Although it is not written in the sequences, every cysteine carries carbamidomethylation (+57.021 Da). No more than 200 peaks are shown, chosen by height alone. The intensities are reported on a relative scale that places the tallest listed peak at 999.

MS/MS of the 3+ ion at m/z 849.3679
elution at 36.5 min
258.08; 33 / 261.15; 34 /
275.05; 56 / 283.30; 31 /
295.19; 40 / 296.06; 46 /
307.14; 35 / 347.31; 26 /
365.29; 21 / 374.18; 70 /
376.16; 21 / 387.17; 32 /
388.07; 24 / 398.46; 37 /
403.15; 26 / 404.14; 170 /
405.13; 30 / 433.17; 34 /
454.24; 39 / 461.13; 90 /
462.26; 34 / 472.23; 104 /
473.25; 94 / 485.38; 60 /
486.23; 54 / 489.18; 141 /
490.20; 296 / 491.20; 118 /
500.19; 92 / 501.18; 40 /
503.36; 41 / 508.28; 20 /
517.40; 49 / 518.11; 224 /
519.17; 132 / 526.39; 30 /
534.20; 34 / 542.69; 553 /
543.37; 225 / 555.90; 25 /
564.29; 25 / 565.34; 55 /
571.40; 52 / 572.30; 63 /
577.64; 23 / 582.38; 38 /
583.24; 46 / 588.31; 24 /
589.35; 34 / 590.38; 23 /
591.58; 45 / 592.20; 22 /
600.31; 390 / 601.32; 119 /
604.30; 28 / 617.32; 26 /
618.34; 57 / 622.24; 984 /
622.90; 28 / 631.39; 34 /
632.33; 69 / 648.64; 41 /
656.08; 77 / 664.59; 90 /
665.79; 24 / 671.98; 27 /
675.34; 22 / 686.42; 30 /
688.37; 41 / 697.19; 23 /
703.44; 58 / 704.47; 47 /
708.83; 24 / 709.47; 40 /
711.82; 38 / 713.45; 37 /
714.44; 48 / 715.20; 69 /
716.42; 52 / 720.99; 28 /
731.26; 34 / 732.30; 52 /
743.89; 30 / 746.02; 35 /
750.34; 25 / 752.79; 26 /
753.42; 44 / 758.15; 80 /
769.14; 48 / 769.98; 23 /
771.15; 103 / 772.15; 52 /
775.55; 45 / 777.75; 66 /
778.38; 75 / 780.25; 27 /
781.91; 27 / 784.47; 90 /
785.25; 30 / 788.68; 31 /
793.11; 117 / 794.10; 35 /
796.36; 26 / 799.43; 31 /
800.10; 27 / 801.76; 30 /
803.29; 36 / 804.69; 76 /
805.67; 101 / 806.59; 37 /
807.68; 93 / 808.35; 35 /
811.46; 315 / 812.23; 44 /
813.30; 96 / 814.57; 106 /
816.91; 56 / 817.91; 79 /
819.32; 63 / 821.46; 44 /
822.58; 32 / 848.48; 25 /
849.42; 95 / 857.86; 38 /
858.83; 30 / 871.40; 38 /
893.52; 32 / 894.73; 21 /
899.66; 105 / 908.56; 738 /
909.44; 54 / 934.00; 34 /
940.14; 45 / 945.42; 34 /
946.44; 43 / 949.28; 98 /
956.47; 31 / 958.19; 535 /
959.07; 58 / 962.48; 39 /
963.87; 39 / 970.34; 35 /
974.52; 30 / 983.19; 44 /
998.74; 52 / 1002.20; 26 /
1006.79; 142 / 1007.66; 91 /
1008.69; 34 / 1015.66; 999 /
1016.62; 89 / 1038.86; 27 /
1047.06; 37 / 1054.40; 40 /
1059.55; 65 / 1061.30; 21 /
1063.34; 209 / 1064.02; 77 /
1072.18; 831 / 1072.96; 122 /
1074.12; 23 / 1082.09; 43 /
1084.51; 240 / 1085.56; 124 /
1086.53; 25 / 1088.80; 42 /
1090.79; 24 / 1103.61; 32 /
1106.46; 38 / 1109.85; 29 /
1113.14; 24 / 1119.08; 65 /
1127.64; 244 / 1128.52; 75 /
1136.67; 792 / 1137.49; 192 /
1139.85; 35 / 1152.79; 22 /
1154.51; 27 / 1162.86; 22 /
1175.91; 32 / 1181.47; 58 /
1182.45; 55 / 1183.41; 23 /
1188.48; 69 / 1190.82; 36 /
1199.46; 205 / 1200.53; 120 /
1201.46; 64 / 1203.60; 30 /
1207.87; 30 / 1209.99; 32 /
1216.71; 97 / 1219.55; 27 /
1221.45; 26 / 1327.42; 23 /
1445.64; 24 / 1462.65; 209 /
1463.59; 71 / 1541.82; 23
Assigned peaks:
275.05  b2
307.14  y2
404.14  b3
405.13  b3 13C
454.24  y3
489.18  a4
500.19  b4-NH3
501.18  b4-NH3 13C
542.69  y8++
582.38  y4
632.33  b5
664.59  y10++
731.26  b6
758.15  y18+++
811.46  y19+++
871.40  y6
908.56  y14++
958.19  y15++
1015.66  y16++
1072.18  y17++
1084.51  y8
1085.56  y8 13C
1106.46  b9
1127.64  y18-H2O++
1136.67  y18++
1199.46  y9
1216.71  y19++
1219.55  b10
1462.65  b12
1463.59  b12 13C
Best hit: NCELDVTCNIKN[+0.9840]GRCEQFCK (90%)
Mods: deamidation on N12; Chemical formula: C101H164N32O37S4; Calculated monoisotopic mass: 2545.0818 Da; Bonds covered: 14 of 19; From protein: Coagulation factor IX (F9, P00740); Residues: 127-146; Taxon: Homo sapiens; Precursor neutral mass: 2545.082 Da

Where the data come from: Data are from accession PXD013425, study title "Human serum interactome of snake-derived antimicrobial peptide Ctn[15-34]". The sample was prepared from Homo sapiens. Peptides were produced with trypsin as the protease. Spectra were recorded on LTQ Orbitrap Velos using CID fragmentation. Fragment m/z values are accurate only to about 0.5.